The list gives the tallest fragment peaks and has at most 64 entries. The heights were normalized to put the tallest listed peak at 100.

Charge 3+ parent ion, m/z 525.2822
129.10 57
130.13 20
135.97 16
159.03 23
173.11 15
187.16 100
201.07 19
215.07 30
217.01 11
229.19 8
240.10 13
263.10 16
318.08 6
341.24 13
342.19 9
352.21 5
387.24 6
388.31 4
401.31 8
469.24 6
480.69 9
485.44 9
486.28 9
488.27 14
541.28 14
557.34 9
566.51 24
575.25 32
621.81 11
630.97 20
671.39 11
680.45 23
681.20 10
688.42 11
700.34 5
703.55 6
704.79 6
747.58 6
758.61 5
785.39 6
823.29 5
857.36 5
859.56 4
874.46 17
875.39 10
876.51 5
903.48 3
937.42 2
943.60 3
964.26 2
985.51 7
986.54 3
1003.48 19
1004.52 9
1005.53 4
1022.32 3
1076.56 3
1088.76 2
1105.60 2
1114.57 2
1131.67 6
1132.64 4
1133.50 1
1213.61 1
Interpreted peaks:
341.24  y3 +GHK
488.27  y4 +F
575.25  y5 +S
688.42  y6 +L
874.46  y7 +W
1003.48  y8 +E
1131.67  y9 +K
566.51  y9++
630.97  y10++ +E
680.45  y11++ +V
215.07  b2 +TL
700.34  b6
129.10  y1-H2O
985.51  y8-H2O
621.81  y10-H2O++
187.16  a2
557.34  y9-H2O++ or y5-H2O
671.39  y6-NH3 or y11-H2O++
159.03  imm(W)
875.39  y7 M+1
986.54  y8-H2O M+1
1004.52  y8 M+1
1132.64  y9 M+1
Sequence: TLVEKEWLSFGHK, probability 0.99
Elemental formula: C74H112N18O20 | Calculated monoisotopic mass: 1572.8300 Da | Intensity explained: 61% | Backbone bonds with an ion: 9 of 12 | Protein: Myotubularin-related protein 13 (Sbf2, E9PXF8) | Organism: Mus musculus | Precursor neutral mass: 1572.825 Da

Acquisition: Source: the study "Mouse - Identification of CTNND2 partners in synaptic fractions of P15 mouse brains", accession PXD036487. Organism: Mus musculus. The sample: strain: Swiss; material: brain synaptic membrane fraction; time: postnatal day 15. Proteins were proteolysed with trypsin. Run on Orbitrap Fusion, fragmented with HCD. Low-resolution MS/MS; allow 0.5 m/z on fragment masses.